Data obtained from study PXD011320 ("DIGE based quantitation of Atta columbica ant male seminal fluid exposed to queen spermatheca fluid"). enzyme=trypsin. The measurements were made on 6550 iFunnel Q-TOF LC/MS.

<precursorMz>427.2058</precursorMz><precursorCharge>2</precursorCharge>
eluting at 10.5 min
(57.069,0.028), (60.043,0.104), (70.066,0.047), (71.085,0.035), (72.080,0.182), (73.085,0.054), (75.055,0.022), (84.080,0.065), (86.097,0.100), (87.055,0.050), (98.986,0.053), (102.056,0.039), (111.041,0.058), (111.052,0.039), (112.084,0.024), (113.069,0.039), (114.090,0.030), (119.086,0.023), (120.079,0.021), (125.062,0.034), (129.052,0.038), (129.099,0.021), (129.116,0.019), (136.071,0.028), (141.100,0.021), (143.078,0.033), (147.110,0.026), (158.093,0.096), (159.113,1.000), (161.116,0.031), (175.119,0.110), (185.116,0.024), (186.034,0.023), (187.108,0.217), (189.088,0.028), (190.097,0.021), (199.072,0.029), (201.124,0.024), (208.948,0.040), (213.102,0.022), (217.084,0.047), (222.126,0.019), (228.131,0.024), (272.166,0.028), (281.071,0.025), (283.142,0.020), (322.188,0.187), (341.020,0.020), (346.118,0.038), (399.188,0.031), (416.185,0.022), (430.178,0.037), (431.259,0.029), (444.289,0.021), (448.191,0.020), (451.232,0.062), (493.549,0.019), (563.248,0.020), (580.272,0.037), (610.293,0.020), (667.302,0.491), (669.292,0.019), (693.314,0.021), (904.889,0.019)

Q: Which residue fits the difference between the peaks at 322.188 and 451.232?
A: The two peaks differ by 129.044; this matches glutamate (E), residue mass 129.043.

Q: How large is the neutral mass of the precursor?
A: Neutral mass: 852.397 Da; formula: (m/z − 1.00728) × 2.

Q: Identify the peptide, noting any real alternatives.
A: SVSEEFR (high)

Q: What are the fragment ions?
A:
y1 175.119
y2 322.188
y3 451.232
y4 580.272
y5 667.302
b2 187.108
y1-17 158.093
y4-17 563.248
a1 60.043
a2 159.113
internal-SE-28 189.088
internal-SE-18 199.072
internal-SE 217.084
imm V 72.080
imm E 102.056
imm F 120.079

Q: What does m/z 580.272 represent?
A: The ion y4 accounts for m/z 580.272: the last 4 residues (EEFR), charge 1+.

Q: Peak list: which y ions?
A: y1, y2, y3, y4 and y5.

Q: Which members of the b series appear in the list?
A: b2.